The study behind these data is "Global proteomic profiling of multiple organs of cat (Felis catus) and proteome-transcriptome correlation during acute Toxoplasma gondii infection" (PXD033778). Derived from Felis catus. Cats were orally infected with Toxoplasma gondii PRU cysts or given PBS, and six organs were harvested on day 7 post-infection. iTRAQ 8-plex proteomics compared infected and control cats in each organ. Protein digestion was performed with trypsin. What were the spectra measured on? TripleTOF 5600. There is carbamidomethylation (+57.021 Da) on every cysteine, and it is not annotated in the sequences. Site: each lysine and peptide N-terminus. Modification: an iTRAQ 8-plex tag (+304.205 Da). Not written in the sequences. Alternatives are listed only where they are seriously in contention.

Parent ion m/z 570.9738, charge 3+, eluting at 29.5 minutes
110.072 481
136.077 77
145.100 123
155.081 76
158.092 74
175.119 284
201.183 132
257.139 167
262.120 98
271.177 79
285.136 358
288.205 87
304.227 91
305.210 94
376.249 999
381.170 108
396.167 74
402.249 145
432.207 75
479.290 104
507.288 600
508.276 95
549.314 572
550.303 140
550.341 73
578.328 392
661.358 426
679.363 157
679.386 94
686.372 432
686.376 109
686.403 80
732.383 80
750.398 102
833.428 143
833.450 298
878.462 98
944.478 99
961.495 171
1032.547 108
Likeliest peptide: AMATAQFHFNLR (prob. 99%)
Chemical formula: C70[13C]7H119N22[15N]O19S | Calculated monoisotopic mass: 1709.8978 Da | Precursor error: +1.0 ppm | Protein: VWFA domain-containing protein (COL6A6, A0ABI7ZNB0) | Position in protein: 179-190 | Organism: Felis catus | Precursor neutral mass: 1709.900 Da
Peak annotations: 175.119 is y1, 288.205 is y2, 402.249 is y3, 549.314 is y4, 686.372 is y5, 833.450 is y6, 961.495 is y7, 1032.547 is y8, 376.249 is b1, 507.288 is b2, 578.328 is b3, 679.386 is b4, 750.398 is b5, 878.462 is b6, 158.092 is y1-NH3, 271.177 is y2-NH3, 944.478 is y7-NH3, 661.358 is b4-H2O, 479.290 is a2, 550.341 is a3, 257.139 is int(FH-CO), 262.120 is int(FN), 285.136 is int(FH), 110.072 is Imm-H